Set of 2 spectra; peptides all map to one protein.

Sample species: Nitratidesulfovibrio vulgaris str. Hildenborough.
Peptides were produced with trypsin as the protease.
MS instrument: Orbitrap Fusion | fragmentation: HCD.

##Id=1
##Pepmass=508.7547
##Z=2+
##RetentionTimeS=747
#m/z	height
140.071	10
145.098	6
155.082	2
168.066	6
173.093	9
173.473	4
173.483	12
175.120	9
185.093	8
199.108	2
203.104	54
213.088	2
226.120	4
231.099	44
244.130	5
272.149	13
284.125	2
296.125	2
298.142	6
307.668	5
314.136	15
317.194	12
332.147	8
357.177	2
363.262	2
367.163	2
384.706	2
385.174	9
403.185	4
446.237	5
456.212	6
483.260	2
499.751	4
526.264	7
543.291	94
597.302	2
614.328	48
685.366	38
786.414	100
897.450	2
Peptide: TETAAPEAAR, probability 99%
What each peak is:
786.414 → y(8)
543.291 → y(5)
203.104 → a(2)
614.328 → y(6)
231.099 → b(2)
685.366 → y(7)
314.136 → b(3)-H2O
272.149 → y(5)^2
317.194 → y(3)
175.120 → y(1)
385.174 → b(4)-H2O
173.093 → int(TA)
332.147 → b(3)
526.264 → y(5)-NH3
456.212 → b(5)-H2O
298.142 → int(APE)
145.098 → int(TA-CO)
307.668 → y(6)^2
446.237 → y(4)
244.130 → int(TAA)
226.120 → int(TAA-H2O)
403.185 → b(4)
499.751 → precursor-H2O^2
213.088 → b(2)-H2O
897.450 → y(9)-H2O
384.706 → y(8)-H2O^2
155.082 → int(TA-H2O)
597.302 → y(6)-NH3

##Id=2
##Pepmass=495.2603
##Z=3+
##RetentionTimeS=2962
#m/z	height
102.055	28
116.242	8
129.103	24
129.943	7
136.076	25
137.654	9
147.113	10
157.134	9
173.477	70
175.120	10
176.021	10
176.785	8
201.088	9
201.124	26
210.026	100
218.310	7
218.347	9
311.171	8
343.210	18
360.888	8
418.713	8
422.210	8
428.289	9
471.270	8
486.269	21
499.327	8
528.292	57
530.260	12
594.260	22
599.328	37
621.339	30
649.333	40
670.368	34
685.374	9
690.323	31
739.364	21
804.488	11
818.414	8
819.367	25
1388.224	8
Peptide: MQLAVAAEAAGQPAR, probability 99%
What each peak is:
528.292 → y(5)
599.328 → y(6)
670.368 → y(7)
102.055 → immonium E
343.210 → y(3)
175.120 → y(1)
685.374 → b(7)
471.270 → y(4)
Another precursor seems to contribute: DGVRFDEAGDM(+15.99)AGK [z=3] - y(1) 147.113, y(4) 422.210, y(6) 594.260, b(6) 690.323, b(7) 819.367

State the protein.
Ancillary SecYEG translocon subunit/Cell division coordinator CpoB TPR domain-containing protein (DVU_1952, Q72AP0).

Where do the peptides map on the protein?
TETAAPEAAR (168-177), MQLAVAAEAAGQPAR (182-196).

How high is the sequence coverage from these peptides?
The sequence coverage is 25 of 231 residues, equal to 11%.